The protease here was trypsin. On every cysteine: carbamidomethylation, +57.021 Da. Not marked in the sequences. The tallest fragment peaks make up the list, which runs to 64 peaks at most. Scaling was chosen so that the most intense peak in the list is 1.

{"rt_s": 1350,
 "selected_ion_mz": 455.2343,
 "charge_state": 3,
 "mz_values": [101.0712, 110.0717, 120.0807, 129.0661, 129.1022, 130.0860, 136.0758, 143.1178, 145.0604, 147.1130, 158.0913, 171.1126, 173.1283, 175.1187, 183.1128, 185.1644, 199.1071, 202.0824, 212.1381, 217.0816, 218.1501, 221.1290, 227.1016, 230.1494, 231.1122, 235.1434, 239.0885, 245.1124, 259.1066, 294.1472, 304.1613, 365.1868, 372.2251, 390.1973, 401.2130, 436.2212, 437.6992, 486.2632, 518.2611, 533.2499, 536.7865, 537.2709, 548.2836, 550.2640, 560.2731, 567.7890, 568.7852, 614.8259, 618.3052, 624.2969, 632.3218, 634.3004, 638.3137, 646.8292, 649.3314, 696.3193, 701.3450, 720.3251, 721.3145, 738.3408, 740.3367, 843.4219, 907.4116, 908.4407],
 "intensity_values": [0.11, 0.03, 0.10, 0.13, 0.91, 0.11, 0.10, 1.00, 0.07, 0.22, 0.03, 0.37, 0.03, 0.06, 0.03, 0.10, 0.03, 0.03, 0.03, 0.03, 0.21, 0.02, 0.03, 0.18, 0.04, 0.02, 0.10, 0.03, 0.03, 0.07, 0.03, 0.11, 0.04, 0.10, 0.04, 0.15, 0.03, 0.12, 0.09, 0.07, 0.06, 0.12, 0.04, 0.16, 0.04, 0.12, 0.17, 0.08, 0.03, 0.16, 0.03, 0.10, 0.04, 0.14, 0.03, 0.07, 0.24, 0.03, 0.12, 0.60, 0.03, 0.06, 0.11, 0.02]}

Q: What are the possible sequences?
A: AGVTKEDINAAM[Oxidation]K
Probability correct: 0.99
Other candidates: none

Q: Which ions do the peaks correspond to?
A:
101.0712  a2
129.0661  b2
129.1022  y1-H2O
130.0860  y1-NH3
147.1130  y1
230.1494  y2-CH4SO
294.1472  y2
365.1868  y3
372.2251  y4-CH4SO
436.2212  y4
486.2632  y5-CH4SO
518.2611  y9^2
536.7865  y10-CH4SO^2
550.2640  y5
560.2731  y10-NH3^2
568.7852  y10^2
614.8259  y12-CH4SO^2
638.3137  y12-NH3^2
646.8292  y12^2
701.3450  b7
843.4219  y8-CH4SO
907.4116  y8

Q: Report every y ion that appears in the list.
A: y1, y2, y3, y4, y5, y8, y9, y10 and y12.

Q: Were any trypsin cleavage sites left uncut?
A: 1 left uncut: after K5.